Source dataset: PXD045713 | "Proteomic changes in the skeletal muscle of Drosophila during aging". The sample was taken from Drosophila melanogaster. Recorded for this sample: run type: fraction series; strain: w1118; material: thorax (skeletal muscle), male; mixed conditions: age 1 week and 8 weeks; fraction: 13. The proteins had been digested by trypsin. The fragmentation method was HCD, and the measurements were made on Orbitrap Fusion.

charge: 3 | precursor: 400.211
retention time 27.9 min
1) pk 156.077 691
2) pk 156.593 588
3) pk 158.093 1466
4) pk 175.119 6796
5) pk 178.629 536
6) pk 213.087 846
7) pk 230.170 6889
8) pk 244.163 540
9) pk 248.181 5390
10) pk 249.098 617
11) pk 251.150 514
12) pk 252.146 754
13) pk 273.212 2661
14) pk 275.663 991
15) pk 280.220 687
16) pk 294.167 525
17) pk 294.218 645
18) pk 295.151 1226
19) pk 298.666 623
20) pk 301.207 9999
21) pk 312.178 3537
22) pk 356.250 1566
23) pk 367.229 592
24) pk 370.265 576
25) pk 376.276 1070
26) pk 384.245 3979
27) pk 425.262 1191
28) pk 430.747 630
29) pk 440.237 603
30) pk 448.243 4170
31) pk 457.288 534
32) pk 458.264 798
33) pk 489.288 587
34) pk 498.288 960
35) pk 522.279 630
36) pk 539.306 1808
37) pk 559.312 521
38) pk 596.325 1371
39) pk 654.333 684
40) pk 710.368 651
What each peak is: {"y1 +R": 175.119, "y2 +H": 312.178, "y2^2+": 156.593, "y3 +L": 425.262, "y4 +N": 539.306, "y5 +D": 654.333, "b1 +[+229.1629]-A": 301.207, "b2 +M[+15.9949]": 448.243, "y1-NH3": 158.093, "y2-H2O": 294.167, "y2-NH3": 295.151, "y4-NH3": 522.279, "b2-CH4SO": 384.245, "b4-CH4SO": 596.325, "b5-CH4SO": 710.368, "a1": 273.212, "int. PD": 213.087, "int. LH": 251.150, "whole tag": 230.170}
Peptide call: [+229.1629]-AM[+15.9949]PDNLHR (very strong, 99%)
Modified residues: a TMT 6/10/11-plex tag on the N-terminus and oxidation on M2 | Elemental formula: C47[13C]4H84N15[15N]O15S | Share of listed intensity explained: 71% | Bonds covered: 7 of 7 | Protein match: LD10016p (Dmel\CG2004, Q9W3C3) | Protein's organism: Drosophila melanogaster